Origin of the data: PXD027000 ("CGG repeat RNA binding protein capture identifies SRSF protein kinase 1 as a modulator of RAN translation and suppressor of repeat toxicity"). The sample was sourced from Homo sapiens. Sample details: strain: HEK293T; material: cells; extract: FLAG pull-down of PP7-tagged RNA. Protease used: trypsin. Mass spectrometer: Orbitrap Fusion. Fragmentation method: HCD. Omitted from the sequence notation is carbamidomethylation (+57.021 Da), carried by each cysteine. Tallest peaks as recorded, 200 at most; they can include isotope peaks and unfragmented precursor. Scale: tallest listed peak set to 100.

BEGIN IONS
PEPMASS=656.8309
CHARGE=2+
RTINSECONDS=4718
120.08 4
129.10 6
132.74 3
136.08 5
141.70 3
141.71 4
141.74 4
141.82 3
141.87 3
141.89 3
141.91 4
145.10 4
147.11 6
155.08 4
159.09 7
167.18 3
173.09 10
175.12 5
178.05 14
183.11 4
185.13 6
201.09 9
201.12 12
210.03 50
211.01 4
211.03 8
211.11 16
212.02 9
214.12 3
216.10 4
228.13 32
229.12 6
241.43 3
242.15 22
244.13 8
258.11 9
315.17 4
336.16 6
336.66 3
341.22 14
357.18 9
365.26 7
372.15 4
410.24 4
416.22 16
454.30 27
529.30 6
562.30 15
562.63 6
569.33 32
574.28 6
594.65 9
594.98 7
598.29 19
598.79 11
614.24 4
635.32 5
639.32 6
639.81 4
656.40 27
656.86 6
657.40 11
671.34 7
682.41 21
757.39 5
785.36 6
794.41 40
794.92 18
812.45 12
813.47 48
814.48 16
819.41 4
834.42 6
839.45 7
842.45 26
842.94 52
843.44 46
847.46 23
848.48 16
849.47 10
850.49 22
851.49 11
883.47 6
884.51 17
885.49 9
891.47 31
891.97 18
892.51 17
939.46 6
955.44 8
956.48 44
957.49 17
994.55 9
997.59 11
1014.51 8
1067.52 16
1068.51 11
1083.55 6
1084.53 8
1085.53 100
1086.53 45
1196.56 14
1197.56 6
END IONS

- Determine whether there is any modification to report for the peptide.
  Reportable modification: yes; a heavy SILAC label on R11.

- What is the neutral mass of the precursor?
  M = (m/z − 1.00728) × 2 = 1311.647 Da.

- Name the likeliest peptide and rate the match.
  VQENCIDLVGR(+10)
Est. probability: 99%

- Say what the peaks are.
  185.13 (y1) | 242.15 (y2) | 341.22 (y3) | 454.30 (y4) | 569.33 (y5) | 682.41 (y6) | 842.45 (y7) | 956.48 (y8) | 1085.53 (y9) | 228.13 (b2) | 357.18 (b3) | 939.46 (y8-NH3) | 1067.52 (y9-H2O) | 1068.51 (y9-NH3) | 1196.56 (y10-NH3) | 598.29 (y10-H2O(2+)) | 211.11 (b2-NH3) | 372.15 (int. QEN) | 957.49 (y8 13C) | 1086.53 (y9 13C) | 1197.56 (y10-NH3 13C)